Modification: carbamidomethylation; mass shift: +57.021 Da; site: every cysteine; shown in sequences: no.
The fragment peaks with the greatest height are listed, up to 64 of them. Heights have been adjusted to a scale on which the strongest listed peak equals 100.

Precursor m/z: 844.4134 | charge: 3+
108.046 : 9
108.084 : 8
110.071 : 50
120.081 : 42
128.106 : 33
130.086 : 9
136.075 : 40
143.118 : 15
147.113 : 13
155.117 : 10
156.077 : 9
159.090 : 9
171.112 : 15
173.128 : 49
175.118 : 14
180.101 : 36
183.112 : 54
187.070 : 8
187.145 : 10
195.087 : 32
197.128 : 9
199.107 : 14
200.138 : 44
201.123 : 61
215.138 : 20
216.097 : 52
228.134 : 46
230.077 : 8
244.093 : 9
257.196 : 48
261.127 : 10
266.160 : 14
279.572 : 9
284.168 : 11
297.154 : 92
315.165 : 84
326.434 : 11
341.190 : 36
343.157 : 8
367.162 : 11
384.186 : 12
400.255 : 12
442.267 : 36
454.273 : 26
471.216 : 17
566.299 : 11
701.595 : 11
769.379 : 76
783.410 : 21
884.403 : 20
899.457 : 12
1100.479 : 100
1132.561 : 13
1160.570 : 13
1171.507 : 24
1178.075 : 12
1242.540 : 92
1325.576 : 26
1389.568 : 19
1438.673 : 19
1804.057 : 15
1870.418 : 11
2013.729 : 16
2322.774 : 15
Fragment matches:
- y1, 147.113
- y2, 284.168
- y3, 341.190
- y4, 454.273
- y7, 769.379
- y8, 884.403
- y10, 1100.479
- y11, 1171.507
- y12, 1242.540
- y13, 1389.568
- b2, 201.123
- b3, 315.165
- y1-NH3, 130.086
- y2-H2O, 266.160
- y5-NH3, 566.299
- y14-CH4SO, 1438.673
- b2-H2O, 183.112
- b3-H2O, 297.154
- b10-NH3, 899.457
- a2, 173.128
- GL-CO internal, 143.118
- GL internal, 171.112
- GE internal, 187.070
- GH internal, 195.087
- NL-CO internal, 200.138
- TN internal, 216.097
- NL internal, 228.134
- LM[Oxidation] internal, 261.127
- imm(H), 110.071
Best candidate: VTNLSSSGLGILM[Oxidation]AASEDGEELGHK 99%
Modified residues: oxidation on M13
Elemental formula: C105H175N29O41S
Calculated monoisotopic mass: 2530.2221 Da
Backbone bonds with an ion: 12 of 24
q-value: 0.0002
Source protein: Anti-sigma factor antagonist (HMPREF9195_01704, A0AA87NPH5)
Location: 51-75
Measured neutral mass: 2530.218 Da
Stretches of unproven order: V1-T2, L4-L12, S16-E17, G19-E21

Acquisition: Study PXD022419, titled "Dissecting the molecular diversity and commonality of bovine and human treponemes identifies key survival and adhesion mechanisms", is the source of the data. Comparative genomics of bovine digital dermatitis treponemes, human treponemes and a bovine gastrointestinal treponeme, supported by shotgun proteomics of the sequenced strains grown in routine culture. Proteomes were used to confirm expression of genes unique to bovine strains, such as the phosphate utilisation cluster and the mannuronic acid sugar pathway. Recorded for this sample: material: cell pellet. Proteins were digested with trypsin. The spectra were recorded on Q Exactive.